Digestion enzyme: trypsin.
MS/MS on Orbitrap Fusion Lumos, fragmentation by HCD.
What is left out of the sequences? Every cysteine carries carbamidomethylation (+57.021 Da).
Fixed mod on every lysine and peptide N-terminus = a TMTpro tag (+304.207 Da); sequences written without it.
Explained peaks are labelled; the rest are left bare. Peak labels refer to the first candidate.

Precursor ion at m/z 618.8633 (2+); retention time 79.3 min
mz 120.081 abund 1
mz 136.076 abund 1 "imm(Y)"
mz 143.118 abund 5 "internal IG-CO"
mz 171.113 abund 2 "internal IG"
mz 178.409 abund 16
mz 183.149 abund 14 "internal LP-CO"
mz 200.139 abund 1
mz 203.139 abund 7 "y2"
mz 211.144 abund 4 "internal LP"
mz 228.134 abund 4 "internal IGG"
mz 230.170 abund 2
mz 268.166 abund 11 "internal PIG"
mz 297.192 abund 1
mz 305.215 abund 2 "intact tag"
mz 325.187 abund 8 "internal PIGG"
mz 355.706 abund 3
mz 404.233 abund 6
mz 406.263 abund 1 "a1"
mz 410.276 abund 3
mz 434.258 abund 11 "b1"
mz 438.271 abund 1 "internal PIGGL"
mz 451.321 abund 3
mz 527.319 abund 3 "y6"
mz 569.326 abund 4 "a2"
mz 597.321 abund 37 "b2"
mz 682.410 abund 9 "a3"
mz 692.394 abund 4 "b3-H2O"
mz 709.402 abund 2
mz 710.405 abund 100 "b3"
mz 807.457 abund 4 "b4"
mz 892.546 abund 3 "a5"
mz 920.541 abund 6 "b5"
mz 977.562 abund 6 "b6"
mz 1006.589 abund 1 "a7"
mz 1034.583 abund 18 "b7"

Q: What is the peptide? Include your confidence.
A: EYLPIGGLA
P(correct): 99%
Also possible: none in contention